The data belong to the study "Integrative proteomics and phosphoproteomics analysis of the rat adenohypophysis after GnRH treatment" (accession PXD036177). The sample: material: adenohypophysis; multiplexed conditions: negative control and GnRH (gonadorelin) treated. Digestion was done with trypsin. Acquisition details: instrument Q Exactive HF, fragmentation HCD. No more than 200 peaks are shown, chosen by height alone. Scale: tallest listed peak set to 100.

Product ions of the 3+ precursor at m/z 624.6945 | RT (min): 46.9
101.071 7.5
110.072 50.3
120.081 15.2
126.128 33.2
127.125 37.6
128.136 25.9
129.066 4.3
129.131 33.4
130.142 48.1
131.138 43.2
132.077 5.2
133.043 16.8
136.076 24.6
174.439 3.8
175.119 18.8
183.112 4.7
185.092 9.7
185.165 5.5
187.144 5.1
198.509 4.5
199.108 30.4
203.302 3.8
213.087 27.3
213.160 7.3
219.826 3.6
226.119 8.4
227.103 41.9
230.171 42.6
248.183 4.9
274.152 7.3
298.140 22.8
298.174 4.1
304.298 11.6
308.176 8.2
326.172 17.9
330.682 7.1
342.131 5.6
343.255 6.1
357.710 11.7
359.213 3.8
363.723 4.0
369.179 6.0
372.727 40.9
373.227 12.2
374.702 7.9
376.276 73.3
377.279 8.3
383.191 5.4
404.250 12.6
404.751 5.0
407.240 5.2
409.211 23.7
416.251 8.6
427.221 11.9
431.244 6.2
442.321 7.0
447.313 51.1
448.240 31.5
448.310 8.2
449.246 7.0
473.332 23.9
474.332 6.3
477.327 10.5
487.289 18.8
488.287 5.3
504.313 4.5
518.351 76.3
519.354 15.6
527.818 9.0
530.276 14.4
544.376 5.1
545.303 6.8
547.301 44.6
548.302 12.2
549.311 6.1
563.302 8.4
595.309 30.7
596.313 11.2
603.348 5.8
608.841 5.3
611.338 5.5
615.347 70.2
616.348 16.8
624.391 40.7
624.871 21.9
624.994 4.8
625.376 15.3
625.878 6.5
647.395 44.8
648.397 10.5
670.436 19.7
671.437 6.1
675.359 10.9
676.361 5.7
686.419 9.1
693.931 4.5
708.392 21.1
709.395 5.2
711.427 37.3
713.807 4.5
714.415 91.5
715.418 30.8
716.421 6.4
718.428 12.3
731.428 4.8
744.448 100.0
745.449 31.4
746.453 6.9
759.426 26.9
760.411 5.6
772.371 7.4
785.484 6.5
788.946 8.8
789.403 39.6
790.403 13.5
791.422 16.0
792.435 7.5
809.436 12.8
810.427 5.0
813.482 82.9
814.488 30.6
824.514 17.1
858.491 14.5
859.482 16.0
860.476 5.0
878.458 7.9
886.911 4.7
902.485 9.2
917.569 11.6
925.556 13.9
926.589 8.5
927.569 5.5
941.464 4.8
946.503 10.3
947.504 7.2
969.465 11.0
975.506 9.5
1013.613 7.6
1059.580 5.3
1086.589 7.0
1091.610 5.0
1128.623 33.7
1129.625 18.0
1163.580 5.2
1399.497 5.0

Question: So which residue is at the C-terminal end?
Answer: It is lysine (K).

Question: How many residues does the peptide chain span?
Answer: The peptide has 13 residues.

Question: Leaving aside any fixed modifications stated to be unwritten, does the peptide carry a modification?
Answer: Yes. On the peptide: a TMT 6/10/11-plex tag on the N-terminus and a TMT 6/10/11-plex tag on K13.

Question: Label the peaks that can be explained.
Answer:
Imm-Q: 101.071
reporter: 126.128
reporter: 127.125
reporter: 128.136
reporter: 129.131
reporter: 130.142
reporter: 131.138
tag ion: 230.171
internal-PEA: 298.140
internal-DPE: 342.131
y5-H2O(2+): 363.723
internal-PEAA: 369.179
y5(2+): 372.727
y5(2+) isotope: 373.227
y1: 376.276
y1 isotope: 377.279
b1: 416.251
y2: 447.313
b2: 487.289
y3: 518.351
y3 isotope: 519.354
b3: 615.347
b3 isotope: 616.348
y4: 647.395
y4 isotope: 648.397
a4: 686.419
b4: 714.415
b4 isotope: 715.418
b4 2nd isotope: 716.421
y5: 744.448
y5 isotope: 745.449
y5 2nd isotope: 746.453
a5: 785.484
b5: 813.482
b5 isotope: 814.488
y6: 859.482
y7: 946.503
y7 isotope: 947.504
b7: 1013.613
y8: 1059.580
b8: 1128.623
b8 isotope: 1129.625

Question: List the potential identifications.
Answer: (tmt)-WAQVVLSDPEAAK(tmt) (almost certain)

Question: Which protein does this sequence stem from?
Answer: Glucosylceramidase (Gba1, B2RYC9), residues 309 to 321.

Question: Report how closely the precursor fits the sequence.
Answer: m/z (calc) = 624.6926; error = +3.1 ppm.

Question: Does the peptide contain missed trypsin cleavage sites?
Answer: No.

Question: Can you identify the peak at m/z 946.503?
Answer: m/z 946.503 is due to y7, that is, the last 7 residues (SDPEAAK), charge 1+.